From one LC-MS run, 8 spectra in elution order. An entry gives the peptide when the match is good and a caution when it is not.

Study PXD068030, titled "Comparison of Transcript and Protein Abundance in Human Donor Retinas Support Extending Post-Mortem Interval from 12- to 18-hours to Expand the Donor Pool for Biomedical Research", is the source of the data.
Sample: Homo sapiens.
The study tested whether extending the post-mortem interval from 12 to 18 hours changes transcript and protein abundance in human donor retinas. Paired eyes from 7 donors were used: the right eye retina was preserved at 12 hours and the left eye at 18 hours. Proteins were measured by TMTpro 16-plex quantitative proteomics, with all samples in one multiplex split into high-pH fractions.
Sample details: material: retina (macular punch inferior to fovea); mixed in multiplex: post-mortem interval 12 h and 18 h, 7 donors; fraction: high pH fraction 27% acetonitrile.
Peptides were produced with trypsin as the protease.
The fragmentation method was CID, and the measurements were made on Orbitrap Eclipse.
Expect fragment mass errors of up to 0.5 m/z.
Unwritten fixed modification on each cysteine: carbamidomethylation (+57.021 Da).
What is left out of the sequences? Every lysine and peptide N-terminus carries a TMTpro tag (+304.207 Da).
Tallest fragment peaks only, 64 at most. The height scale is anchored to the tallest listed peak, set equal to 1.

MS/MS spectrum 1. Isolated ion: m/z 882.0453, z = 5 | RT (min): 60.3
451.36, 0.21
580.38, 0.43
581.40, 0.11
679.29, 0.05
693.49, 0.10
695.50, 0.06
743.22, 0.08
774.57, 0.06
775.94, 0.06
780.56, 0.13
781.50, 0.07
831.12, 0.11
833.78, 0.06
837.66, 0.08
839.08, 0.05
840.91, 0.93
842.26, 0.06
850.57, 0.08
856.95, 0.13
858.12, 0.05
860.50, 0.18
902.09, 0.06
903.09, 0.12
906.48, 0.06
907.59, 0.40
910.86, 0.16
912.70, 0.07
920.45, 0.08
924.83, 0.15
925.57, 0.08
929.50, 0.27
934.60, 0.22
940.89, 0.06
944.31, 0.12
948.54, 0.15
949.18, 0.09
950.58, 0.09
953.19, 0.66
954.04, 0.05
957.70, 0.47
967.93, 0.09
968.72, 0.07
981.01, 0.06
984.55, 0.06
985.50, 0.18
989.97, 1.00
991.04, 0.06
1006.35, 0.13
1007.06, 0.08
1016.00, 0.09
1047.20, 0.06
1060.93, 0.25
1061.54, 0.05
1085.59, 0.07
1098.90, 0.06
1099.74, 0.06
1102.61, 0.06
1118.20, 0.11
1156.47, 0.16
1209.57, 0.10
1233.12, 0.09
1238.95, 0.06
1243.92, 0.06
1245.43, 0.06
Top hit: HFPEAGIHYPDSTTGDGKPLATDYN[Deamidated]GNCSLEK picked at isotope +1 - favoured or HFPEAGIHYPDSTTGDGKPLATDYNGN[Deamidated]CSLEK picked at isotope +1 - outside chance
Marked peaks (best match):
451.36, 0.21 "y1"
580.38, 0.43 "y2"
581.40, 0.11 "y2 M+1"
679.29, 0.05 "unknown"
693.49, 0.10 "y3"
695.50, 0.06 "y9(2+)"
743.22, 0.08 "unknown"
774.57, 0.06 "unknown"
775.94, 0.06 "unknown"
780.56, 0.13 "y4"
781.50, 0.07 "y4 M+1"
831.12, 0.11 "unknown"
833.78, 0.06 "unknown"
837.66, 0.08 "unknown"
839.08, 0.05 "y12(2+)"
840.91, 0.93 "b18(3+)"
842.26, 0.06 "unknown"
850.57, 0.08 "unknown"
856.95, 0.13 "unknown"
858.12, 0.05 "unknown"
860.50, 0.18 "unknown"
902.09, 0.06 "unknown"
903.09, 0.12 "unknown"
906.48, 0.06 "unknown"
907.59, 0.40 "unknown"
910.86, 0.16 "unknown"
912.70, 0.07 "unknown"
920.45, 0.08 "unknown"
924.83, 0.15 "unknown"
925.57, 0.08 "b6-H2O"
929.50, 0.27 "b14(2+)"
934.60, 0.22 "unknown"
940.89, 0.06 "unknown"
944.31, 0.12 "unknown"
948.54, 0.15 "unknown"
949.18, 0.09 "unknown"
950.58, 0.09 "unknown"
953.19, 0.66 "unknown"
954.04, 0.05 "unknown"
957.70, 0.47 "unknown"
967.93, 0.09 "unknown"
968.72, 0.07 "unknown"
981.01, 0.06 "unknown"
984.55, 0.06 "unknown"
985.50, 0.18 "unknown"
989.97, 1.00 "unknown"
991.04, 0.06 "unknown"
1006.35, 0.13 "b23(3+) or b16-H2O(2+)"
1007.06, 0.08 "unknown"
1016.00, 0.09 "unknown"
1047.20, 0.06 "unknown"
1060.93, 0.25 "b24(3+)"
1061.54, 0.05 "unknown"
1085.59, 0.07 "unknown"
1098.90, 0.06 "unknown"
1099.74, 0.06 "unknown"
1102.61, 0.06 "unknown"
1118.20, 0.11 "b26(3+)"
1156.47, 0.16 "unknown"
1209.57, 0.10 "y8-NH3 or b28(3+)"
1233.12, 0.09 "unknown"
1238.95, 0.06 "unknown"
1243.92, 0.06 "unknown"
1245.43, 0.06 "unknown"

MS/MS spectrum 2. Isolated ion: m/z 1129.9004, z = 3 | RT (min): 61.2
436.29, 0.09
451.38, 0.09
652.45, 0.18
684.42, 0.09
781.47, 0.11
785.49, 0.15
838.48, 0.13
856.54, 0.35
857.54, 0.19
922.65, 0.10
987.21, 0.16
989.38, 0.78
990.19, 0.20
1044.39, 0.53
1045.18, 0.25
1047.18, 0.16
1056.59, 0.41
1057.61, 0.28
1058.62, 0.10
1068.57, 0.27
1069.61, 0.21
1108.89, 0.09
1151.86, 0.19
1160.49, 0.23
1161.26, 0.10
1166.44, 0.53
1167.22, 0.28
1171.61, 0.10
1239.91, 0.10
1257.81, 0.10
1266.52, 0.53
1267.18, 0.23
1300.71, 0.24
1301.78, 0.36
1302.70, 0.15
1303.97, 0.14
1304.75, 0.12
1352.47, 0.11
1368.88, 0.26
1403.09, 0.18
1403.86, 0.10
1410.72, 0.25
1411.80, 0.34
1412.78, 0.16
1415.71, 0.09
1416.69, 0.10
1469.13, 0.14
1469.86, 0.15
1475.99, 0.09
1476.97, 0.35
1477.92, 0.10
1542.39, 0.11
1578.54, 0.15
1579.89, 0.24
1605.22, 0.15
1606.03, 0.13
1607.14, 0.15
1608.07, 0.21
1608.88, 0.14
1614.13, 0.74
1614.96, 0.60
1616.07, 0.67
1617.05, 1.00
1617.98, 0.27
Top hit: MFTTAPDQ[Deamidated]VDKEDEDFQESNK - uncertain
Marked peaks:
436.29, 0.09 "b1"
451.38, 0.09 "y1"
652.45, 0.18 "y3"
684.42, 0.09 "b3"
781.47, 0.11 "y4"
785.49, 0.15 "b4"
838.48, 0.13 "b5-H2O"
856.54, 0.35 "b5"
857.54, 0.19 "b5 M+1"
922.65, 0.10 "b11(2+)"
987.21, 0.16 "b12(2+)"
989.38, 0.78 "y11(2+)"
990.19, 0.20 "unknown"
1044.39, 0.53 "b13(2+)"
1045.18, 0.25 "unknown"
1047.18, 0.16 "unknown"
1056.59, 0.41 "y6"
1057.61, 0.28 "y6 M+1"
1058.62, 0.10 "unknown"
1068.57, 0.27 "b7"
1069.61, 0.21 "b7 M+1"
1108.89, 0.09 "unknown"
1151.86, 0.19 "unknown"
1160.49, 0.23 "y14(2+)"
1161.26, 0.10 "unknown"
1166.44, 0.53 "b15(2+)"
1167.22, 0.28 "unknown"
1171.61, 0.10 "y7"
1239.91, 0.10 "unknown"
1257.81, 0.10 "y16-H2O(2+)"
1266.52, 0.53 "y16(2+)"
1267.18, 0.23 "unknown"
1300.71, 0.24 "y8"
1301.78, 0.36 "unknown"
1302.70, 0.15 "unknown"
1303.97, 0.14 "unknown"
1304.75, 0.12 "unknown"
1352.47, 0.11 "unknown"
1368.88, 0.26 "b18(2+)"
1403.09, 0.18 "unknown"
1403.86, 0.10 "unknown"
1410.72, 0.25 "unknown"
1411.80, 0.34 "b10"
1412.78, 0.16 "b10 M+1"
1415.71, 0.09 "y9"
1416.69, 0.10 "y9 M+1"
1469.13, 0.14 "b20(2+)"
1469.86, 0.15 "unknown"
1475.99, 0.09 "unknown"
1476.97, 0.35 "y20(2+)"
1477.92, 0.10 "unknown"
1542.39, 0.11 "unknown"
1578.54, 0.15 "unknown"
1579.89, 0.24 "unknown"
1605.22, 0.15 "unknown"
1606.03, 0.13 "unknown"
1607.14, 0.15 "unknown"
1608.07, 0.21 "unknown"
1608.88, 0.14 "unknown"
1614.13, 0.74 "unknown"
1614.96, 0.60 "unknown"
1616.07, 0.67 "unknown"
1617.05, 1.00 "unknown"
1617.98, 0.27 "unknown"

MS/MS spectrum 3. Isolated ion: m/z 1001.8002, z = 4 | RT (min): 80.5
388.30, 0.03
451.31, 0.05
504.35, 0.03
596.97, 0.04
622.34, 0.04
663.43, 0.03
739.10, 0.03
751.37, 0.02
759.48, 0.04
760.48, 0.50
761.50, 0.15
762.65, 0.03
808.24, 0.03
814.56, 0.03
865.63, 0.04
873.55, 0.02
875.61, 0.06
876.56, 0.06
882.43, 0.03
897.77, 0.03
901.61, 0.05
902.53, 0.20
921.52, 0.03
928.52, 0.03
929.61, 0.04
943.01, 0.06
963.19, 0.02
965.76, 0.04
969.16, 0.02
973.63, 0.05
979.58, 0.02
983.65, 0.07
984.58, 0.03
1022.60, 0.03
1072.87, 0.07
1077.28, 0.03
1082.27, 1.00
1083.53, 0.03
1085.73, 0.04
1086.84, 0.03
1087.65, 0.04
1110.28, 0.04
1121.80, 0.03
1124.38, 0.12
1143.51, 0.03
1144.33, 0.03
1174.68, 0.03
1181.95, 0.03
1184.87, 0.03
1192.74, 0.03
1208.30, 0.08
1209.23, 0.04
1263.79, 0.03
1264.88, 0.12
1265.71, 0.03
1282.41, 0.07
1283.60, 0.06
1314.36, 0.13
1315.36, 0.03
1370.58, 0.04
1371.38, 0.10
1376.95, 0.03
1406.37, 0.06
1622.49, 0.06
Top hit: AMDEMN[Deamidated]GKEIEGEEIEIVLAKPPDK picked at isotope +1 - probable
Marked peaks:
388.30, 0.03 "unknown"
451.31, 0.05 "y1"
504.35, 0.03 "unknown"
596.97, 0.04 "unknown"
622.34, 0.04 "b3"
663.43, 0.03 "y3"
739.10, 0.03 "unknown"
751.37, 0.02 "b4"
759.48, 0.04 "unknown"
760.48, 0.50 "y4"
761.50, 0.15 "y4 M+1"
762.65, 0.03 "unknown"
808.24, 0.03 "unknown"
814.56, 0.03 "unknown"
865.63, 0.04 "unknown"
873.55, 0.02 "unknown"
875.61, 0.06 "unknown"
876.56, 0.06 "unknown"
882.43, 0.03 "b5"
897.77, 0.03 "unknown"
901.61, 0.05 "unknown"
902.53, 0.20 "unknown"
921.52, 0.03 "unknown"
928.52, 0.03 "unknown"
929.61, 0.04 "unknown"
943.01, 0.06 "unknown"
963.19, 0.02 "unknown"
965.76, 0.04 "unknown"
969.16, 0.02 "unknown"
973.63, 0.05 "unknown"
979.58, 0.02 "unknown"
983.65, 0.07 "unknown"
984.58, 0.03 "unknown"
1022.60, 0.03 "b13(2+)"
1072.87, 0.07 "unknown"
1077.28, 0.03 "unknown"
1082.27, 1.00 "b21(3+)"
1083.53, 0.03 "unknown"
1085.73, 0.04 "unknown"
1086.84, 0.03 "unknown"
1087.65, 0.04 "unknown"
1110.28, 0.04 "unknown"
1121.80, 0.03 "unknown"
1124.38, 0.12 "unknown"
1143.51, 0.03 "unknown"
1144.33, 0.03 "unknown"
1174.68, 0.03 "y5-H2O"
1181.95, 0.03 "unknown"
1184.87, 0.03 "unknown"
1192.74, 0.03 "y5"
1208.30, 0.08 "b16(2+)"
1209.23, 0.04 "unknown"
1263.79, 0.03 "y6"
1264.88, 0.12 "b17(2+)"
1265.71, 0.03 "unknown"
1282.41, 0.07 "unknown"
1283.60, 0.06 "unknown"
1314.36, 0.13 "b18(2+)"
1315.36, 0.03 "unknown"
1370.58, 0.04 "unknown"
1371.38, 0.10 "unknown"
1376.95, 0.03 "y7"
1406.37, 0.06 "b20(2+)"
1622.49, 0.06 "b21(2+)"

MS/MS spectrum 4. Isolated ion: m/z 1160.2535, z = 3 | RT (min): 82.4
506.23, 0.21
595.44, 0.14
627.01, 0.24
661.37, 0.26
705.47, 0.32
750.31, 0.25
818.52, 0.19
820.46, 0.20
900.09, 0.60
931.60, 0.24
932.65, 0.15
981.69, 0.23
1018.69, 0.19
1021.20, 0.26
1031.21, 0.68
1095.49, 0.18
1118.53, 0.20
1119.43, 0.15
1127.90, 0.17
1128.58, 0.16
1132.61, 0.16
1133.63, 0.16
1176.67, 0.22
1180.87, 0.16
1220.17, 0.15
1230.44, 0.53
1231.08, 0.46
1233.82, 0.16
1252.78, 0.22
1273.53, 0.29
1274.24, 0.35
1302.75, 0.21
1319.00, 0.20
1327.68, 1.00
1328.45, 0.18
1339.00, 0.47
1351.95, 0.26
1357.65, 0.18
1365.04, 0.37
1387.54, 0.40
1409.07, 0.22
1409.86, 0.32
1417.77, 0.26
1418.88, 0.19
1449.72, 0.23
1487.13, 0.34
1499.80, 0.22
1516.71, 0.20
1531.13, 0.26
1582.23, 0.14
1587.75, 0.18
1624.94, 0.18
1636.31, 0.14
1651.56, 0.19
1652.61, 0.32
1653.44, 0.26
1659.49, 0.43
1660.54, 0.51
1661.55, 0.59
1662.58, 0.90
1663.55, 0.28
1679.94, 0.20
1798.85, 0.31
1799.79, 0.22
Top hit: ITADLLSNGIDVYPQKEFDEDSEDR picked at isotope +1 - uncertain or ITADLLSNGIDVYPQ[Deamidated]KEFDEDSEDR - outside chance or ITADLLSN[Deamidated]GIDVYPQKEFDEDSEDR - outside chance
Marked peaks (best match):
506.23, 0.21 "y4"
595.44, 0.14 "unknown"
627.01, 0.24 "unknown"
661.37, 0.26 "unknown"
705.47, 0.32 "b4"
750.31, 0.25 "y6"
818.52, 0.19 "b5"
820.46, 0.20 "unknown"
900.09, 0.60 "y12(2+)"
931.60, 0.24 "b6"
932.65, 0.15 "b6 M+1"
981.69, 0.23 "y13(2+)"
1018.69, 0.19 "b7"
1021.20, 0.26 "y24(3+)"
1031.21, 0.68 "y14(2+)"
1095.49, 0.18 "unknown"
1118.53, 0.20 "unknown"
1119.43, 0.15 "unknown"
1127.90, 0.17 "unknown"
1128.58, 0.16 "unknown"
1132.61, 0.16 "b8"
1133.63, 0.16 "unknown"
1176.67, 0.22 "unknown"
1180.87, 0.16 "unknown"
1220.17, 0.15 "unknown"
1230.44, 0.53 "y18(2+)"
1231.08, 0.46 "unknown"
1233.82, 0.16 "b17(2+)"
1252.78, 0.22 "unknown"
1273.53, 0.29 "unknown"
1274.24, 0.35 "y19(2+)"
1302.75, 0.21 "b10"
1319.00, 0.20 "unknown"
1327.68, 1.00 "unknown"
1328.45, 0.18 "unknown"
1339.00, 0.47 "unknown"
1351.95, 0.26 "unknown"
1357.65, 0.18 "unknown"
1365.04, 0.37 "b19(2+)"
1387.54, 0.40 "y21(2+)"
1409.07, 0.22 "unknown"
1409.86, 0.32 "unknown"
1417.77, 0.26 "b11"
1418.88, 0.19 "b11 M+1"
1449.72, 0.23 "unknown"
1487.13, 0.34 "b21(2+)"
1499.80, 0.22 "unknown"
1516.71, 0.20 "b12"
1531.13, 0.26 "y24(2+)"
1582.23, 0.14 "unknown"
1587.75, 0.18 "unknown"
1624.94, 0.18 "unknown"
1636.31, 0.14 "unknown"
1651.56, 0.19 "unknown"
1652.61, 0.32 "b24(2+)"
1653.44, 0.26 "unknown"
1659.49, 0.43 "unknown"
1660.54, 0.51 "unknown"
1661.55, 0.59 "unknown"
1662.58, 0.90 "unknown"
1663.55, 0.28 "unknown"
1679.94, 0.20 "b13"
1798.85, 0.31 "y12"
1799.79, 0.22 "y12 M+1"

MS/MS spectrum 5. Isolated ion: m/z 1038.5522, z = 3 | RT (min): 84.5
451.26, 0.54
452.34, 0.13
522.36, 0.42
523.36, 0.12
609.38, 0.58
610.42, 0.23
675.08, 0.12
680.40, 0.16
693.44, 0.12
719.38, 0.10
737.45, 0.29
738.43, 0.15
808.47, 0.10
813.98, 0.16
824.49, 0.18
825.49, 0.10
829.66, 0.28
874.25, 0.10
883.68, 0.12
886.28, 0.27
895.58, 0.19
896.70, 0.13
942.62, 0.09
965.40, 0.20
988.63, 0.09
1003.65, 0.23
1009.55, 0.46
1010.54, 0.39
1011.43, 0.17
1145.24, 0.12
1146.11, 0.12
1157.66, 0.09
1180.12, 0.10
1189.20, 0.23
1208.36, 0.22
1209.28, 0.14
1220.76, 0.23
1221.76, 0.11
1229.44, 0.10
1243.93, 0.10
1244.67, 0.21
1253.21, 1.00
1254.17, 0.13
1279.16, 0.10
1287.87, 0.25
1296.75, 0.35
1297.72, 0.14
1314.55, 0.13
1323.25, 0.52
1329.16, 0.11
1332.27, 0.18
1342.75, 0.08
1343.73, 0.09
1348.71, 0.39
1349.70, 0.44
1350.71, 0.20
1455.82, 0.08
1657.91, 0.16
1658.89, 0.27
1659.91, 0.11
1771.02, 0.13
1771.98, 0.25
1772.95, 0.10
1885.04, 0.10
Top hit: QFIDSNPN[Deamidated]QPLVILEM[Oxidation]ESGASAK - uncertain or QFIDSN[Deamidated]PNQPLVILEM[Oxidation]ESGASAK - uncertain or QFIDSNPNQ[Deamidated]PLVILEM[Oxidation]ESGASAK - outside chance
Marked peaks (best match):
451.26, 0.54 "y1"
452.34, 0.13 "y1 M+1"
522.36, 0.42 "y2"
523.36, 0.12 "y2 M+1"
609.38, 0.58 "y3"
610.42, 0.23 "y3 M+1"
675.08, 0.12 "unknown"
680.40, 0.16 "y4"
693.44, 0.12 "b3"
719.38, 0.10 "y11-H2O(2+) or y5-H2O"
737.45, 0.29 "y5"
738.43, 0.15 "y5 M+1"
808.47, 0.10 "b4"
813.98, 0.16 "unknown"
824.49, 0.18 "y6"
825.49, 0.10 "y6 M+1"
829.66, 0.28 "unknown"
874.25, 0.10 "unknown"
883.68, 0.12 "unknown"
886.28, 0.27 "unknown"
895.58, 0.19 "b5"
896.70, 0.13 "b5 M+1"
942.62, 0.09 "unknown"
965.40, 0.20 "unknown"
988.63, 0.09 "unknown"
1003.65, 0.23 "unknown"
1009.55, 0.46 "b6"
1010.54, 0.39 "unknown"
1011.43, 0.17 "unknown"
1145.24, 0.12 "unknown"
1146.11, 0.12 "unknown"
1157.66, 0.09 "unknown"
1180.12, 0.10 "b18-H2O(2+)"
1189.20, 0.23 "b18(2+)"
1208.36, 0.22 "unknown"
1209.28, 0.14 "unknown"
1220.76, 0.23 "unknown"
1221.76, 0.11 "unknown"
1229.44, 0.10 "unknown"
1243.93, 0.10 "unknown"
1244.67, 0.21 "unknown"
1253.21, 1.00 "b20(2+)"
1254.17, 0.13 "unknown"
1279.16, 0.10 "unknown"
1287.87, 0.25 "b21-H2O(2+)"
1296.75, 0.35 "b21(2+)"
1297.72, 0.14 "unknown"
1314.55, 0.13 "unknown"
1323.25, 0.52 "b22-H2O(2+)"
1329.16, 0.11 "unknown"
1332.27, 0.18 "b22(2+) or y22-H2O(2+)"
1342.75, 0.08 "y10"
1343.73, 0.09 "y10 M+1"
1348.71, 0.39 "unknown"
1349.70, 0.44 "b9"
1350.71, 0.20 "b9 M+1"
1455.82, 0.08 "y11"
1657.91, 0.16 "unknown"
1658.89, 0.27 "b12"
1659.91, 0.11 "b12 M+1"
1771.02, 0.13 "unknown"
1771.98, 0.25 "b13"
1772.95, 0.10 "b13 M+1"
1885.04, 0.10 "b14"

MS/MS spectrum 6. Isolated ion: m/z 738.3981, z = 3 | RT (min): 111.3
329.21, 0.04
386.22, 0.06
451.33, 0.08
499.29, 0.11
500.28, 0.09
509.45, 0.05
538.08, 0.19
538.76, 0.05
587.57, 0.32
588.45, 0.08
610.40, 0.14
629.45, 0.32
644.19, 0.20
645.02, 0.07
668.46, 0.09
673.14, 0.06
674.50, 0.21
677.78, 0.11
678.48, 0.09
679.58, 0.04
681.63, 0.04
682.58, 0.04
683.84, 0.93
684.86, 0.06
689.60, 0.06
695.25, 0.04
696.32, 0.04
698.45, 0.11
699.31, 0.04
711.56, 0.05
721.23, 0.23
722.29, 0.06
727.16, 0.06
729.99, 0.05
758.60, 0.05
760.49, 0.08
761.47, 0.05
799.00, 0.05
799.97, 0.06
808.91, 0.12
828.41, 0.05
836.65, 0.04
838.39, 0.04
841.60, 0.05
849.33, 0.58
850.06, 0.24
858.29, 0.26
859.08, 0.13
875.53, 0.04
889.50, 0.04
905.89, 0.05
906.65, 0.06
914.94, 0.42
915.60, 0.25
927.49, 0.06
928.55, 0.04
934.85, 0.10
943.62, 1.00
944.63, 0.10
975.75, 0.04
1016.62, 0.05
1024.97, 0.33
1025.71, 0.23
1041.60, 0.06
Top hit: LGDAVEQGVINNTVLGYF - probable
Marked peaks:
329.21, 0.04 "y2"
386.22, 0.06 "y3"
451.33, 0.08 "unknown"
499.29, 0.11 "y4"
500.28, 0.09 "unknown"
509.45, 0.05 "unknown"
538.08, 0.19 "unknown"
538.76, 0.05 "unknown"
587.57, 0.32 "b9(2+)"
588.45, 0.08 "unknown"
610.40, 0.14 "unknown"
629.45, 0.32 "unknown"
644.19, 0.20 "b10(2+)"
645.02, 0.07 "unknown"
668.46, 0.09 "unknown"
673.14, 0.06 "unknown"
674.50, 0.21 "unknown"
677.78, 0.11 "unknown"
678.48, 0.09 "unknown"
679.58, 0.04 "unknown"
681.63, 0.04 "unknown"
682.58, 0.04 "unknown"
683.84, 0.93 "unknown"
684.86, 0.06 "unknown"
689.60, 0.06 "unknown"
695.25, 0.04 "unknown"
696.32, 0.04 "unknown"
698.45, 0.11 "unknown"
699.31, 0.04 "unknown"
711.56, 0.05 "unknown"
721.23, 0.23 "unknown"
722.29, 0.06 "unknown"
727.16, 0.06 "unknown"
729.99, 0.05 "unknown"
758.60, 0.05 "unknown"
760.49, 0.08 "b5"
761.47, 0.05 "b5 M+1"
799.00, 0.05 "unknown"
799.97, 0.06 "unknown"
808.91, 0.12 "b13(2+)"
828.41, 0.05 "unknown"
836.65, 0.04 "unknown"
838.39, 0.04 "unknown"
841.60, 0.05 "unknown"
849.33, 0.58 "b14-H2O(2+)"
850.06, 0.24 "unknown"
858.29, 0.26 "b14(2+)"
859.08, 0.13 "unknown"
875.53, 0.04 "unknown"
889.50, 0.04 "b6"
905.89, 0.05 "unknown"
906.65, 0.06 "unknown"
914.94, 0.42 "b15(2+)"
915.60, 0.25 "unknown"
927.49, 0.06 "y8"
928.55, 0.04 "y8 M+1"
934.85, 0.10 "unknown"
943.62, 1.00 "unknown"
944.63, 0.10 "unknown"
975.75, 0.04 "unknown"
1016.62, 0.05 "unknown"
1024.97, 0.33 "b17(2+)"
1025.71, 0.23 "unknown"
1041.60, 0.06 "unknown"

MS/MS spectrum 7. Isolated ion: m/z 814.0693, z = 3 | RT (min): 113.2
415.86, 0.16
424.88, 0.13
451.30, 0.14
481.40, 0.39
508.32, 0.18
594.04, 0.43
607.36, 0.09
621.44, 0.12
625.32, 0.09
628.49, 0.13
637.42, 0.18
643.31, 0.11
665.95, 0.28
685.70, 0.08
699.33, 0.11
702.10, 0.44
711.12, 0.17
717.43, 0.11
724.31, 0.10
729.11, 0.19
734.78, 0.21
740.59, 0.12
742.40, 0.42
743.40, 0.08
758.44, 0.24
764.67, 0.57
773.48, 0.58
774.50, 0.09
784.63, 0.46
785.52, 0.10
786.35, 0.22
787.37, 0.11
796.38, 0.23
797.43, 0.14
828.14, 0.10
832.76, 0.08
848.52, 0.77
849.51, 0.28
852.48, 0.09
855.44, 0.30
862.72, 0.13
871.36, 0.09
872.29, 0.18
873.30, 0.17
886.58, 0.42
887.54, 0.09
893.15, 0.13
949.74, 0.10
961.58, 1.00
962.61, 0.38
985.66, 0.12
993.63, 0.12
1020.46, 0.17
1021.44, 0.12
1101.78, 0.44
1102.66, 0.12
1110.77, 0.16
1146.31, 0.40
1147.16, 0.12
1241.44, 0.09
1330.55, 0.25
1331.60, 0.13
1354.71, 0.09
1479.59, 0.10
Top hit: ETVTILPGASFFSSDESFAM - probable
Marked peaks:
415.86, 0.16 "unknown"
424.88, 0.13 "unknown"
451.30, 0.14 "unknown"
481.40, 0.39 "b6(2+)"
508.32, 0.18 "unknown"
594.04, 0.43 "b9(2+)"
607.36, 0.09 "unknown"
621.44, 0.12 "unknown"
625.32, 0.09 "unknown"
628.49, 0.13 "b10-H2O(2+)"
637.42, 0.18 "b10(2+)"
643.31, 0.11 "unknown"
665.95, 0.28 "unknown"
685.70, 0.08 "unknown"
699.33, 0.11 "y6"
702.10, 0.44 "b11-H2O(2+)"
711.12, 0.17 "b11(2+)"
717.43, 0.11 "b4-H2O"
724.31, 0.10 "unknown"
729.11, 0.19 "unknown"
734.78, 0.21 "unknown"
740.59, 0.12 "unknown"
742.40, 0.42 "unknown"
743.40, 0.08 "unknown"
758.44, 0.24 "unknown"
764.67, 0.57 "unknown"
773.48, 0.58 "unknown"
774.50, 0.09 "unknown"
784.63, 0.46 "b12(2+)"
785.52, 0.10 "unknown"
786.35, 0.22 "y7"
787.37, 0.11 "y7 M+1"
796.38, 0.23 "unknown"
797.43, 0.14 "unknown"
828.14, 0.10 "b13(2+)"
832.76, 0.08 "unknown"
848.52, 0.77 "b5"
849.51, 0.28 "b5 M+1"
852.48, 0.09 "unknown"
855.44, 0.30 "unknown"
862.72, 0.13 "b14-H2O(2+)"
871.36, 0.09 "b14(2+)"
872.29, 0.18 "unknown"
873.30, 0.17 "unknown"
886.58, 0.42 "unknown"
887.54, 0.09 "unknown"
893.15, 0.13 "unknown"
949.74, 0.10 "unknown"
961.58, 1.00 "b6"
962.61, 0.38 "b6 M+1"
985.66, 0.12 "unknown"
993.63, 0.12 "b16(2+)"
1020.46, 0.17 "y9"
1021.44, 0.12 "y9 M+1"
1101.78, 0.44 "b18-H2O(2+)"
1102.66, 0.12 "unknown"
1110.77, 0.16 "b18(2+)"
1146.31, 0.40 "b19(2+)"
1147.16, 0.12 "unknown"
1241.44, 0.09 "unknown"
1330.55, 0.25 "unknown"
1331.60, 0.13 "unknown"
1354.71, 0.09 "unknown"
1479.59, 0.10 "y14"

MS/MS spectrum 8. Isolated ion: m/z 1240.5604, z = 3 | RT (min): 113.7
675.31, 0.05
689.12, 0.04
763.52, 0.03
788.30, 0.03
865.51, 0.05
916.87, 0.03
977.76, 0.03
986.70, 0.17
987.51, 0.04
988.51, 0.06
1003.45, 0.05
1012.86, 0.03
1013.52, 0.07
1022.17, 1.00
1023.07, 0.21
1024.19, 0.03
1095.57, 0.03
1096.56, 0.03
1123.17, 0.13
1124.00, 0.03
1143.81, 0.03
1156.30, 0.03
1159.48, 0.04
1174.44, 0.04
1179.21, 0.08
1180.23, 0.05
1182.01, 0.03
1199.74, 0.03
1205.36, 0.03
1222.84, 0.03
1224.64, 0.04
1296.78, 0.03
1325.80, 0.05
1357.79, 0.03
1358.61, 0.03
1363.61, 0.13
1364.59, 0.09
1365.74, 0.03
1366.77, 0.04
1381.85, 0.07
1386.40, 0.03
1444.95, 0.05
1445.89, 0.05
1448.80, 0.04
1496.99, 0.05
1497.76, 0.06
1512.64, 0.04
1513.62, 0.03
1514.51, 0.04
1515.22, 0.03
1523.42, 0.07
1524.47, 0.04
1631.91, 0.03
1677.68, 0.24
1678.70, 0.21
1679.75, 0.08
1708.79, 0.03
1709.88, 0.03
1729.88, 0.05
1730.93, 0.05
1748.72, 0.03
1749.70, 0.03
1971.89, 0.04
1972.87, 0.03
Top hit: GFSQEELETCMINQAPGCPDYSILSFM[Oxidation]GAF - probable
Marked peaks:
675.31, 0.05 "y6"
689.12, 0.04 "unknown"
763.52, 0.03 "unknown"
788.30, 0.03 "y7"
865.51, 0.05 "unknown"
916.87, 0.03 "unknown"
977.76, 0.03 "unknown"
986.70, 0.17 "b14(2+)"
987.51, 0.04 "unknown"
988.51, 0.06 "y9"
1003.45, 0.05 "unknown"
1012.86, 0.03 "unknown"
1013.52, 0.07 "unknown"
1022.17, 1.00 "b15(2+)"
1023.07, 0.21 "unknown"
1024.19, 0.03 "unknown"
1095.57, 0.03 "b7"
1096.56, 0.03 "b7 M+1"
1123.17, 0.13 "unknown"
1124.00, 0.03 "unknown"
1143.81, 0.03 "unknown"
1156.30, 0.03 "unknown"
1159.48, 0.04 "unknown"
1174.44, 0.04 "unknown"
1179.21, 0.08 "b18(2+)"
1180.23, 0.05 "unknown"
1182.01, 0.03 "unknown"
1199.74, 0.03 "unknown"
1205.36, 0.03 "unknown"
1222.84, 0.03 "unknown"
1224.64, 0.04 "b8"
1296.78, 0.03 "unknown"
1325.80, 0.05 "b9"
1357.79, 0.03 "unknown"
1358.61, 0.03 "unknown"
1363.61, 0.13 "y12"
1364.59, 0.09 "y12 M+1"
1365.74, 0.03 "unknown"
1366.77, 0.04 "b21(2+)"
1381.85, 0.07 "unknown"
1386.40, 0.03 "unknown"
1444.95, 0.05 "unknown"
1445.89, 0.05 "unknown"
1448.80, 0.04 "unknown"
1496.99, 0.05 "unknown"
1497.76, 0.06 "unknown"
1512.64, 0.04 "unknown"
1513.62, 0.03 "unknown"
1514.51, 0.04 "unknown"
1515.22, 0.03 "unknown"
1523.42, 0.07 "b24(2+)"
1524.47, 0.04 "unknown"
1631.91, 0.03 "unknown"
1677.68, 0.24 "y15"
1678.70, 0.21 "y15 M+1"
1679.75, 0.08 "unknown"
1708.79, 0.03 "unknown"
1709.88, 0.03 "unknown"
1729.88, 0.05 "b12"
1730.93, 0.05 "b12 M+1"
1748.72, 0.03 "y16"
1749.70, 0.03 "y16 M+1"
1971.89, 0.04 "b14"
1972.87, 0.03 "unknown"